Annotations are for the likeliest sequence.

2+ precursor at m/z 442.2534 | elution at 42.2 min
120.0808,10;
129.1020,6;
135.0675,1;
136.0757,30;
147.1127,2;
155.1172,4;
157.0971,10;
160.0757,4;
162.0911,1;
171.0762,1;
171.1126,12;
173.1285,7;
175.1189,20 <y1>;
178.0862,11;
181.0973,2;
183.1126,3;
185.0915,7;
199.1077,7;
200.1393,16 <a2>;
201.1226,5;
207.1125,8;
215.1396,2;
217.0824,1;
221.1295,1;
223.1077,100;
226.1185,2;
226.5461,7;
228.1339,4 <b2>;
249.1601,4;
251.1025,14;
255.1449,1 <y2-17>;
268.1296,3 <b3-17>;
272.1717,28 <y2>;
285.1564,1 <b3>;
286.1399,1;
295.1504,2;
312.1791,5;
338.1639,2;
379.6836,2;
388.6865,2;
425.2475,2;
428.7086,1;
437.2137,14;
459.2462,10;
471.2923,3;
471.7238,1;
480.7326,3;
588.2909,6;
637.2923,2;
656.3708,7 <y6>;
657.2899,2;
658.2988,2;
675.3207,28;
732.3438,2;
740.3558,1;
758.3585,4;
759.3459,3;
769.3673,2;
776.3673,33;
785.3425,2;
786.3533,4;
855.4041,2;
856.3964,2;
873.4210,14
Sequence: NIGVIDPR (prob. 85%)
PTMs: none; Elemental formula: C38H66N12O12; Error: -0.1 ppm; Bonds covered: 4 of 7; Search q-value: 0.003

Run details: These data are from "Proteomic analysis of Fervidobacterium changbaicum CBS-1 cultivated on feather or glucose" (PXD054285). Sample species: Fervidobacterium changbaicum. Experimental condition: strain: CBS-1; genome: CP026721. The proteins were cleaved with trypsin. The mass spectrometer used for acquisition was Orbitrap Exploris 480.